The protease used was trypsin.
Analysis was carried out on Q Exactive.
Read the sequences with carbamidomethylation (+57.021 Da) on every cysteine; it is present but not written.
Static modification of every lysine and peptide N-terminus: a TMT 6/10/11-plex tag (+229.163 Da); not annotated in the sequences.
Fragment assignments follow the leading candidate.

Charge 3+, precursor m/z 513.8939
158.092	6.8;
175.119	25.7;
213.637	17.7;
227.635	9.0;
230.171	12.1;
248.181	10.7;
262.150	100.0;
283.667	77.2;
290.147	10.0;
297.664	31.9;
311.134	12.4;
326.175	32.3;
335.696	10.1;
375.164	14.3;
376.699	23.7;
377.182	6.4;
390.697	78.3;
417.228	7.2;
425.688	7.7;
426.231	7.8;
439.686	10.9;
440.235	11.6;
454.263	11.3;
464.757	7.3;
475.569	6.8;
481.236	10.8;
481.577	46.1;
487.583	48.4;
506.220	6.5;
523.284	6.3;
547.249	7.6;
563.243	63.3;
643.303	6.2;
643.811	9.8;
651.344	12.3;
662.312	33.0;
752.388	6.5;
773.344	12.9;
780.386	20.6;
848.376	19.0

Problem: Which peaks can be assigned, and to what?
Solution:
  175.119 y1
  262.150 y2
  377.182 y3
  506.220 y4
  563.243 y5
  662.312 y6
  848.376 y8
  454.263 b2
  227.635 b2 2+
  311.134 b3 2+
  375.164 b5 2+
  439.686 b6 2+
  158.092 y1-NH3
  773.344 y7-H2O
  523.284 b3-H3PO4
  297.664 b4-H3PO4 2+
  651.344 b5-H3PO4
  326.175 b5-H3PO4 2+
  780.386 b6-H3PO4
  390.697 b6-H3PO4 2+
  440.235 b7-H3PO4 2+
  481.236 precursor-H3PO4 3+
  230.171 whole tag

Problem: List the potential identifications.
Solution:
#1 SHS(ph)AGEVGEDSR, 95%

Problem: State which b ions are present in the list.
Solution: b2, b3, b5 and b6.